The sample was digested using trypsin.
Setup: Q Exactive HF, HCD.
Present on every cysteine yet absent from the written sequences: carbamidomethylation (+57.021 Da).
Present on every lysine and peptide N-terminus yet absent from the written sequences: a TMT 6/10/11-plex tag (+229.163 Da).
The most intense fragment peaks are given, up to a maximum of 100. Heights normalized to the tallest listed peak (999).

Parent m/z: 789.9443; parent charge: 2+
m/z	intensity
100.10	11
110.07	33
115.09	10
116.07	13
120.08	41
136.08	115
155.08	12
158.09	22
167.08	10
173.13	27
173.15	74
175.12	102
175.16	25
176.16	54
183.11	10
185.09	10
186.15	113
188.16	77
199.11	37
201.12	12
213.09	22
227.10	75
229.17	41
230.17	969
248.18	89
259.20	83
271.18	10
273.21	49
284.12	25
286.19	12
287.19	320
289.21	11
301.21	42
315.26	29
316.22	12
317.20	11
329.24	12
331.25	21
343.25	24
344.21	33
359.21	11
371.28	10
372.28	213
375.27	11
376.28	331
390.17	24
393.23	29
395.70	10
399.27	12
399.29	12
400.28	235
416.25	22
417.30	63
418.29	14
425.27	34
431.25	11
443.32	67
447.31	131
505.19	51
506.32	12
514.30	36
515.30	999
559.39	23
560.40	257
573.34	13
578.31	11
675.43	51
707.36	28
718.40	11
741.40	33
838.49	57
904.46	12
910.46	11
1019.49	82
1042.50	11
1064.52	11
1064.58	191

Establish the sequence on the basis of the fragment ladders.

Taking the precursor at m/z 789.9443 with its charge of 2+, we get a neutral mass of 1577.874 Da.

y series, C-terminal residue first, counted from water plus a proton (19.018):
y1 376.28: +357.26 = K(+229.16)
y2 447.31: +71.03 = A
y3 560.40: +113.09 = L/I
y4 675.43: +115.03 = D
y5 838.49: +163.06 = Y
y7 1064.58: +226.09 = perhaps E + P (order unknown)
MH+ exceeds the last y ion by 514.30, corresponding to perhaps E + R, or V + W, after taking off the terminal +229.16 (order unknown)

From a start of one proton (1.007), the b ions read from the N-terminal end:
b1 287.19: +286.18 = G with the terminal +229.16
b2 400.28: +113.09 = L/I
b3 515.30: +115.02 = D
b5 741.40: +226.10 = perhaps E + P (order unknown)
b6 904.46: +163.06 = Y
b7 1019.49: +115.03 = D
MH+ - H2O - last b ion: 541.38 = a gap, left open

From these steps alone: GLD[gap 226.10]YDLAK. I and L are not distinguished.

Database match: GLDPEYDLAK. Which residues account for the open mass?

226.10 Da is PE, whose residues add up to 226.095.
The peptide's calculated mass is 1577.871 Da.

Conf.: almost certain
Peaks accounted for: y1 (376.28); y2 (447.31); y3 (560.40); y4 (675.43); y5 (838.49); y7 (1064.58); b1 (287.19); b2 (400.28); b3 (515.30); b5 (741.40); b6 (904.46); b7 (1019.49); a1 (259.20); a2 (372.28); internal DP-CO (185.09); internal PE-CO (199.11); internal DP (213.09); internal PE (227.10); internal PEY (390.17); internal DPEY (505.19); immonium Y (136.08); intact tag (230.17)